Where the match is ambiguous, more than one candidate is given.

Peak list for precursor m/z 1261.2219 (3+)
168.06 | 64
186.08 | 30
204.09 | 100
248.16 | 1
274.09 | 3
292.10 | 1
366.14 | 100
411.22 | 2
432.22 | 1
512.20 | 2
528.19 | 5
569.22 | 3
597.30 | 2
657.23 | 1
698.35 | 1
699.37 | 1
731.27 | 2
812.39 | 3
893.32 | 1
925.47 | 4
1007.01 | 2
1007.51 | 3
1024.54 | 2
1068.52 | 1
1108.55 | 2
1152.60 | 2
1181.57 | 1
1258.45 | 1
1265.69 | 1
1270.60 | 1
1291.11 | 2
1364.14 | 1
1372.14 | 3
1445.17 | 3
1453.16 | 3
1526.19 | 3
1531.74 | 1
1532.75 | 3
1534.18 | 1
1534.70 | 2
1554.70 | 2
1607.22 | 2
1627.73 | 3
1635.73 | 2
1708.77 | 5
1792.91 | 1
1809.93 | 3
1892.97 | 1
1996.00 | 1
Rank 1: LNDTTLQVLNTWYTK carrying about 1972 Da of N-glycan of unsettled composition
Probability correct: 90%
Marked peaks: 248.16: y2 +TK, 411.22: y3 +Y, 597.30: y4 +W, 698.35: y5 +T, 812.39: y6 +N, 925.47: y7 +L, 1024.54: y8 +V, 1152.60: y9 +Q, 1265.69: y10 +L, 1007.51: y8-NH3, 168.06: HexNAc-2H2O, 186.08: HexNAc-H2O, 204.09: HexNAc, 366.14: HexHexNAc, 512.20: HexHexNAcFuc, 528.19: Hex2HexNAc, 1007.01: Y1++, 1108.55: Y2++, 1181.57: Y2+Fuc++, 1270.60: Y4++, 1809.93: Y0

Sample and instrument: Enzymatic digestion was performed using trypsin. For these spectra the fragmentation method was HCD.